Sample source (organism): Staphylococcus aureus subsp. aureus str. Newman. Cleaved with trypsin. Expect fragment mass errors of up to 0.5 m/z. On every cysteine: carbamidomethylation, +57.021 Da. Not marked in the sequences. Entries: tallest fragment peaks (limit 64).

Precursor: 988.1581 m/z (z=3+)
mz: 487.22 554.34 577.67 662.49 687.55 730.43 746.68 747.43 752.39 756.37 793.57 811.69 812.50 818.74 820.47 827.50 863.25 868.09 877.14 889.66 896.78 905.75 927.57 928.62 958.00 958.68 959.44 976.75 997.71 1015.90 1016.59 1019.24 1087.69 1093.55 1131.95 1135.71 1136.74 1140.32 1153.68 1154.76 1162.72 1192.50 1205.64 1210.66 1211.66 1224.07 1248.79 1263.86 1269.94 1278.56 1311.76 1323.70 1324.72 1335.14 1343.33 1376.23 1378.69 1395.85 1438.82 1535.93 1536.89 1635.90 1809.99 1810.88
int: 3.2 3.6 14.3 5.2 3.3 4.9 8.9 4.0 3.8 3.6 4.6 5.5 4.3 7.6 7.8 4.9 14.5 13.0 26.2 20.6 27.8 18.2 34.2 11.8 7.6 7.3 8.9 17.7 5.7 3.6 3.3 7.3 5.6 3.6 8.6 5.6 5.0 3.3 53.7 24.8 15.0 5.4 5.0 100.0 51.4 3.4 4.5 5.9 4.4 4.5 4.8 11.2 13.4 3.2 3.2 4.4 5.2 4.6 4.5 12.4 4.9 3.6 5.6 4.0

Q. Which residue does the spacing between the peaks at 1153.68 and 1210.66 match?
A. Between the peaks lies a gap of 56.98, matching glycine (G), for which the residue mass is 57.02.

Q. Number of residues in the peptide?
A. Its length is 25 residues.

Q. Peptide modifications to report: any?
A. No, none to report.

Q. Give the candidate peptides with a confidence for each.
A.
#1 VLKEMEDLGFTDFNLGPEPEFFLFK (99%)

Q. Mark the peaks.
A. {"554.34": "y4", "577.67": "y9^2+", "662.49": "y11^2+", "730.43": "b6", "820.47": "b14^2+", "827.50": "b7-H2O", "868.09": "b15-H2O^2+", "877.14": "b15^2+", "896.78": "b16-H2O^2+", "905.75": "b16^2+", "927.57": "y7", "928.62": "y7 iso1", "958.68": "b8", "1131.95": "b20^2+", "1135.71": "y9-H2O", "1136.74": "y9-H2O iso1", "1153.68": "y9", "1154.76": "y9 iso1", "1162.72": "b10", "1210.66": "y10", "1211.66": "y10 iso1", "1278.56": "b22^2+", "1311.76": "y22^2+", "1323.70": "y11", "1335.14": "b23^2+", "1378.69": "b12", "1809.99": "b16", "1810.88": "b16 iso1"}

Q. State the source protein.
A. Glutamine synthetase (glnA, P0A040), residues 117 to 141 (not unique: other genes encoding it, 5).

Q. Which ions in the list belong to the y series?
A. y4, y7, y9, y10, y11 and y22.